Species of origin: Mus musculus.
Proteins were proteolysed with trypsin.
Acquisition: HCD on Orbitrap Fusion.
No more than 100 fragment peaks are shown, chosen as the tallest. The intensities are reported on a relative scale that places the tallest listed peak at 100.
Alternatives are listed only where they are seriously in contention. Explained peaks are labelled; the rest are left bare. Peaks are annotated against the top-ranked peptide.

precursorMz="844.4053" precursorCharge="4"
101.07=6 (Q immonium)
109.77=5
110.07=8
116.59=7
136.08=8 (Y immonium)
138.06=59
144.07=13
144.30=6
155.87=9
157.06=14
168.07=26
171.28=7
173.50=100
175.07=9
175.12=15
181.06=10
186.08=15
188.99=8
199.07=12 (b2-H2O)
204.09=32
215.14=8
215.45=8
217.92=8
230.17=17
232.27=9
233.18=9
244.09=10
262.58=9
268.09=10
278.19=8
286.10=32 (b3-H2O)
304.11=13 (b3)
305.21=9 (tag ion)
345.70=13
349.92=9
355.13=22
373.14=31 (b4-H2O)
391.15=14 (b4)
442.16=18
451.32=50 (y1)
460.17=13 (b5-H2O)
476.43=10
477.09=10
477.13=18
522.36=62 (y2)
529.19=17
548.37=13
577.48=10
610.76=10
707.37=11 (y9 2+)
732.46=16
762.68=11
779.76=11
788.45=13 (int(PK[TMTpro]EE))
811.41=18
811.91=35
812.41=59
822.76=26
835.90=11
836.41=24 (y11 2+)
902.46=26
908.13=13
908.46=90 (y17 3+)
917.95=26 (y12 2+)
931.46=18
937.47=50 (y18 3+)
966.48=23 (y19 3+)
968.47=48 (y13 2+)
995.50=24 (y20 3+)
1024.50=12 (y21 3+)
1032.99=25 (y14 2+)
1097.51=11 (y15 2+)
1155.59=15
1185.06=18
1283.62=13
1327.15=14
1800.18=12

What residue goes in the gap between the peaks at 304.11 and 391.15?
The gap amounts to 87.04; the matching residue is serine (S) at residue mass 87.03.

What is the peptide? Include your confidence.
[Acetyl]-SSSSSSSPK[TMTpro]EETYEEDREFESQAK[TMTpro]
Probability: 99%

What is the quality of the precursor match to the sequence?
Calculated m/z 844.4055 implies an error of -0.3 ppm.

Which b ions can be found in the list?
b3 and b4.

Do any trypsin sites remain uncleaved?
2, after K9 and R17.